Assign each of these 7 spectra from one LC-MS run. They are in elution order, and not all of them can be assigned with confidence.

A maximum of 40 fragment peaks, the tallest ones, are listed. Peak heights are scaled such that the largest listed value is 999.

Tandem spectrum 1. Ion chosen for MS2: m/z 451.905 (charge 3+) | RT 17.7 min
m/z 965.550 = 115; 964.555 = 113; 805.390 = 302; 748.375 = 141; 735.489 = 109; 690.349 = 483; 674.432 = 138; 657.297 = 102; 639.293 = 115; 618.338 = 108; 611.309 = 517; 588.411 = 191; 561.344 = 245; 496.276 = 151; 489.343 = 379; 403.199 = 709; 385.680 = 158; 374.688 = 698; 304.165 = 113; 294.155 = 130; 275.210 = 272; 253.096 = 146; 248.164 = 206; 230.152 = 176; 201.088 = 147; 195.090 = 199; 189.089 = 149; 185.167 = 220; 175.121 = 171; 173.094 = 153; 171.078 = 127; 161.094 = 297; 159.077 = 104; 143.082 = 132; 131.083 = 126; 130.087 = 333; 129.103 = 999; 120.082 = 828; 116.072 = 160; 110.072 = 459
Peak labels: 120.082 is imm F, 129.103 is y1-H2O, 130.087 is y1-NH3, 161.094 is a2, 171.078 is b2-H2O, 189.089 is b2, 275.210 is y2, 489.343 is y4, 588.411 is y5, 735.489 is y6, 964.555 is y8, 965.550 is y8 isotope
Peptide candidates: {"TSAENDFVTIKK selected as M+1": "85%", "TSAEN[Deamidated]DFVTIKK": "5%"}
Source protein: Keratin, type II cytoskeletal 2 epidermal (Krt2, Q3TTY5) | Residues whose order the peaks leave open: T1-S2, A3-E4, N5-D6, T9-I10

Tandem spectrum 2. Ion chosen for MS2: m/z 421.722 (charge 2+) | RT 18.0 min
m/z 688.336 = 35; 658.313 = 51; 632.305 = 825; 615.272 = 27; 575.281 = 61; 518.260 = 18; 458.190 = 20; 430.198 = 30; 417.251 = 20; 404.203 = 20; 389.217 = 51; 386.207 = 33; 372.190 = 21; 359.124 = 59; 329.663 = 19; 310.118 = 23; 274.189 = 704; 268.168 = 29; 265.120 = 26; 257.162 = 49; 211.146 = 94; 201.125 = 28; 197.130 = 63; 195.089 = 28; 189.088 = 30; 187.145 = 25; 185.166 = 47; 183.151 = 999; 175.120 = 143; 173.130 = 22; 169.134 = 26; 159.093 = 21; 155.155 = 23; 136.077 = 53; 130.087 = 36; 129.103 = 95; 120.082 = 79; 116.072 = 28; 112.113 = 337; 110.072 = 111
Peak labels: 175.120 is y1, 183.151 is a2, 211.146 is b2, 257.162 is y2-NH3, 268.168 is b3, 274.189 is y2, 359.124 is internal GGED, 372.190 is y3-NH3, 389.217 is y3, 518.260 is y4, 575.281 is y5, 615.272 is y6-NH3, 632.305 is y6
Peptide candidates: {"[Delta:H(2)C(2)]-ALGGEDVR": "80%"}

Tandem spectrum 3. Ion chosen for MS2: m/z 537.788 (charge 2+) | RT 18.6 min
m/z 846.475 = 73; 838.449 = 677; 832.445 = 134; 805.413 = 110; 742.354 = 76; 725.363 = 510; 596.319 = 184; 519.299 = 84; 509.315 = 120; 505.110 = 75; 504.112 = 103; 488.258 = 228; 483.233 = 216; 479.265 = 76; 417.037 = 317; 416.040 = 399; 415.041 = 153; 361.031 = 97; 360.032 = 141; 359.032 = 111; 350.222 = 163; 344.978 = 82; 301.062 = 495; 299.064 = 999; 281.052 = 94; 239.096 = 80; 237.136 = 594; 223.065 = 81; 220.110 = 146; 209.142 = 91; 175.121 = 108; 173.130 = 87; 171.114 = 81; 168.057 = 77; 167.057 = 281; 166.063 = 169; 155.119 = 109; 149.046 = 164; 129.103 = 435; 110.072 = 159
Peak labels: 110.072 is imm H, 175.121 is y1, 209.142 is a2, 237.136 is b2, 350.222 is b3, 479.265 is b4, 483.233 is y5, 488.258 is y9++, 596.319 is y6, 725.363 is y7, 838.449 is y8
Peptide candidates: {"VHIEIGPD[Dehydrated]GR": "85%"}
Residues whose order the peaks leave open: G6-G9

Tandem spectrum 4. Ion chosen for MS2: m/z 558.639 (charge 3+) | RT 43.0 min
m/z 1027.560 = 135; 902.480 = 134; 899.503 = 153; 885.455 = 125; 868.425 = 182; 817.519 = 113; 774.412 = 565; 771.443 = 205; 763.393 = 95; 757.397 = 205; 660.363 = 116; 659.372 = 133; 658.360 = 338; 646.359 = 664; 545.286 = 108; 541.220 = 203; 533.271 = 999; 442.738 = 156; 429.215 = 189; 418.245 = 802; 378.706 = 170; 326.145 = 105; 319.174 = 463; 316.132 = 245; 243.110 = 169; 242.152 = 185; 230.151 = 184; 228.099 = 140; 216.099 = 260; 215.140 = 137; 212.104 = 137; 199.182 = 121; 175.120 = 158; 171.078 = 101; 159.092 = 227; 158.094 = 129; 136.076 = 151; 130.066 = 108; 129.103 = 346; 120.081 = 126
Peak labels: 158.094 is y1-NH3, 159.092 is imm W, 175.120 is y1, 230.151 is b2, 242.152 is internal LQ, 316.132 is internal WE, 319.174 is y3, 378.706 is y7-H2O++, 418.245 is y4, 429.215 is internal WEL, 442.738 is y8-H2O++, 533.271 is y5, 646.359 is y6, 658.360 is b5, 771.443 is b6, 774.412 is y7, 885.455 is y8-NH3, 899.503 is b7, 902.480 is y8, 1027.560 is b8
Peptide candidates: {"TKWELLQQLDVGSR selected as M+1": "99%"}
Source protein: Keratin, type II cytoskeletal 2 epidermal (Krt2, Q3TTY5) | Residues whose order the peaks leave open: T1-K2, W3-L5, G12-S13

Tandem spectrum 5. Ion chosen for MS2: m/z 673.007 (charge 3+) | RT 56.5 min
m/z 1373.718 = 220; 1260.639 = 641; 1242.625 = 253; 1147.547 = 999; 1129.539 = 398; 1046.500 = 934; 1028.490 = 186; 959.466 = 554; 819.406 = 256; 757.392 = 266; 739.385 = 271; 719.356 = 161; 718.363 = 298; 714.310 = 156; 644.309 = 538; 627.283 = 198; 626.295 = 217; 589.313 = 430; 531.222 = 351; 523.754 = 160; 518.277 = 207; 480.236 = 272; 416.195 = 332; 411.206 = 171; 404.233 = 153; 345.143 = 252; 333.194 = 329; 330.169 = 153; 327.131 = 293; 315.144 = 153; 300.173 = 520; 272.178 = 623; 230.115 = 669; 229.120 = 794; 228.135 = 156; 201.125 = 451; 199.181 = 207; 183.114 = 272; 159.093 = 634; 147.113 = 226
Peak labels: 147.113 is y1, 159.093 is imm W, 228.135 is b2, 272.178 is internal WL-CO, 300.173 is internal WL, 327.131 is internal NTQ[Ammonia-loss], 333.194 is y2, 404.233 is y3, 411.206 is internal Q[Ammonia-loss]WL, 480.236 is y9-H2O++, 518.277 is y4, 523.754 is y10-H2O++, 589.313 is y5, 626.295 is b5, 718.363 is y6, 739.385 is b6, 819.406 is y7, 959.466 is y9-H2O, 1046.500 is y10-H2O, 1147.547 is y11-H2O, 1260.639 is y12-H2O, 1373.718 is y13-H2O
Peptide candidates: {"INTQ[Ammonia-loss]WLLTSGTTEANAWK": "65%", "IN[Ammonia-loss]TQWLLTSGTTEANAWK": "5%"}

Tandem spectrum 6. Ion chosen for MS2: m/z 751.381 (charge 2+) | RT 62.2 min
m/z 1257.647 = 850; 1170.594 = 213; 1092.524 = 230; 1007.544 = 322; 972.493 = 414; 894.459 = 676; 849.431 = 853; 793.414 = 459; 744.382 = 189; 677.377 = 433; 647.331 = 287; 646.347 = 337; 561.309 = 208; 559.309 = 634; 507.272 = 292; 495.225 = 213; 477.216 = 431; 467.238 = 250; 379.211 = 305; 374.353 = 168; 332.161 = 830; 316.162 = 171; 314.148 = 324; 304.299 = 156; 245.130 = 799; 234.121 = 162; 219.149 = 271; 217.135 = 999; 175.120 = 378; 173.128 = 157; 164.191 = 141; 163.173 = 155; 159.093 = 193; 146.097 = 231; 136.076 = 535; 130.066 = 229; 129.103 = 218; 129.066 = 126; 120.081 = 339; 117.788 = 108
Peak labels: 120.081 is imm F, 129.103 is y1-H2O, 136.076 is imm Y, 146.097 is a1, 217.135 is a2, 245.130 is b2, 314.148 is b3-H2O, 332.161 is b3, 477.216 is b4-H2O, 495.225 is b4, 559.309 is y5, 646.347 is y6, 793.414 is y7, 894.459 is y8, 1007.544 is y9, 1170.594 is y10, 1257.647 is y11
Peptide candidates: {"[Delta:H(2)C(2)]-FASYLTFSPSEVK": "85%"}
Source protein: Delta-1-pyrroline-5-carboxylate synthase (Aldh18a1, Q9Z110) | Residues whose order the peaks leave open: F1-A2, P9-K13

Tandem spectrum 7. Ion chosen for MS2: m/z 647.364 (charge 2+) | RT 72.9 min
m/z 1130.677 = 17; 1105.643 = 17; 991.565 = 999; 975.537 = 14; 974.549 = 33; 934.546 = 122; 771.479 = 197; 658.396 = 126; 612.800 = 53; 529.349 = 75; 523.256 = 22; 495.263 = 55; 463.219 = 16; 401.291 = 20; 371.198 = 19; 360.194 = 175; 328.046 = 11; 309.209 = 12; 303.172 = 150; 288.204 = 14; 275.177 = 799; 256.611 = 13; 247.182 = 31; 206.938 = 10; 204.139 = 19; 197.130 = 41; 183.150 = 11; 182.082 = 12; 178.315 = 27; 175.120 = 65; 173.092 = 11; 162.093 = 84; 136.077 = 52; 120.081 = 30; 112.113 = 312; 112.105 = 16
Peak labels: 136.077 is imm Y, 162.093 is a1, 175.120 is y1, 275.177 is a2, 288.204 is y2, 303.172 is b2, 360.194 is b3, 371.198 is internal LEQ, 401.291 is y3, 463.219 is internal GYLE, 495.263 is a4, 523.256 is b4, 529.349 is y4, 658.396 is y5, 771.479 is y6, 934.546 is y7, 991.565 is y8
Peptide candidates: {"[Delta:H(2)C(2)]-YLGYLEQLLR": "65%"}

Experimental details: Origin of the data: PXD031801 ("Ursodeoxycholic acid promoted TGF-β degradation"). The analysed material came from Mus musculus. Experimental condition: strain: HEK293T; material: immunoprecipitate from cells. Peptides were produced with trypsin as the protease. Run on Orbitrap Fusion Lumos, fragmented with HCD.